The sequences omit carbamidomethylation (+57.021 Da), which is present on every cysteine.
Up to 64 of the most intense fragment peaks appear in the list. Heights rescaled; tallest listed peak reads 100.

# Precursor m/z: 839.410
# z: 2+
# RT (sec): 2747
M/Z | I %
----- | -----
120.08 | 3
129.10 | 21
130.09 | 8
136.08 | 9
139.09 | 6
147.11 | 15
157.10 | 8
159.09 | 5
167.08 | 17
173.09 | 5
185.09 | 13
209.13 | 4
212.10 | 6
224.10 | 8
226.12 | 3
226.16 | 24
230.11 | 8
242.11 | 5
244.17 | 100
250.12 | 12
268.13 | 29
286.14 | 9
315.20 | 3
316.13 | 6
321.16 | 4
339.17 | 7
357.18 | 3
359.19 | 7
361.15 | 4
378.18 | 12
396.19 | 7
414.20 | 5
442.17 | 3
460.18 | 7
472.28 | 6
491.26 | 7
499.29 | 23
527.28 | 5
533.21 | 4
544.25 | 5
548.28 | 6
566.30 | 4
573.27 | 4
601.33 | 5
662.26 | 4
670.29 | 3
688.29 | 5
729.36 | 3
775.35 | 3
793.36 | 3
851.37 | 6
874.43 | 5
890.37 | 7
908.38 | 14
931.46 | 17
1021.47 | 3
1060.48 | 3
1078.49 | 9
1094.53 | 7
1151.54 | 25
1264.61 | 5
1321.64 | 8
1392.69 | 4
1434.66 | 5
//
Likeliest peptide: PSTAGLGYGSWEIDPK
Probability: 99%
PTMs: none; Explained intensity: 73%; Bonds covered: 12 of 15; From protein: Tyrosine-protein kinase BTK (BTK, Q06187); Residues: 385-400; Taxon: Homo sapiens; Neutral mass: 1676.805 Da; Residues the ladder does not order: P1-S2, G7-Y8, S10-W11
Assigned peaks:
mz,ion
147.11,y1
244.17,y2
359.19,y3
472.28,y4
601.33,y5
874.43,y7
931.46,y8
1151.54,y10
1264.61,y11
1321.64,y12
1392.69,y13
185.09,b2
286.14,b3
357.18,b4
414.20,b5
527.28,b6
1434.66,b14
129.10,y1-H2O
130.09,y1-NH3
226.16,y2-H2O
167.08,b2-H2O
268.13,b3-H2O
339.17,b4-H2O
396.19,b5-H2O
566.30,b7-H2O
729.36,b8-H2O
157.10,a2
499.29,a6
173.09,TA internal
212.10,TAG-H2O internal
230.11,TAG internal
316.13,WE internal
460.18,GSWE internal
136.08,immonium Y
159.09,immonium W

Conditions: Source organism: Homo sapiens. The fragments were produced by HCD.